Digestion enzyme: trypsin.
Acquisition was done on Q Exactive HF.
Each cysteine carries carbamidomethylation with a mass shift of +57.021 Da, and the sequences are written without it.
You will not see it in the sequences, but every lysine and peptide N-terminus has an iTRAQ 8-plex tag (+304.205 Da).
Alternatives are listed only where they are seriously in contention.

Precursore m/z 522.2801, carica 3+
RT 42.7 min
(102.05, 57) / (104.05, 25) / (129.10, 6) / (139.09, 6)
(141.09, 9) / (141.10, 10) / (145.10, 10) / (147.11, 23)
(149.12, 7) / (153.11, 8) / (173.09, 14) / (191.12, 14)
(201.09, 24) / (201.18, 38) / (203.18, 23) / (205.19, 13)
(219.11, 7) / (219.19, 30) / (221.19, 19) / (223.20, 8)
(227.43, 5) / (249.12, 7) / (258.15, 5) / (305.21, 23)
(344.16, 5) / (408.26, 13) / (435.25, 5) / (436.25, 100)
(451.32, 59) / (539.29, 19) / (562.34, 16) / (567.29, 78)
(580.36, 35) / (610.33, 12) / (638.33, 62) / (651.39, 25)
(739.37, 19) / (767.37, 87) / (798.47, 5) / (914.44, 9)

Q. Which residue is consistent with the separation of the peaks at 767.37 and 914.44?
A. The match is phenylalanine (F): gap 147.07, residue mass 147.07.

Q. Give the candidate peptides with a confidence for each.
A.
* MMAEFAEK - secure

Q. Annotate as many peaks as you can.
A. 102.05 = immonium E, 104.05 = immonium M, 173.09 = internal-AE-CO, 191.12 = internal-FA-CO, 201.09 = internal-AE, 219.11 = internal-FA, 305.21 = tag ion, 408.26 = a1, 436.25 = b1, 451.32 = y1, 539.29 = a2, 562.34 = y2-H2O, 567.29 = b2, 580.36 = y2, 610.33 = a3, 638.33 = b3, 651.39 = y3, 739.37 = a4, 767.37 = b4, 798.47 = y4, 914.44 = b5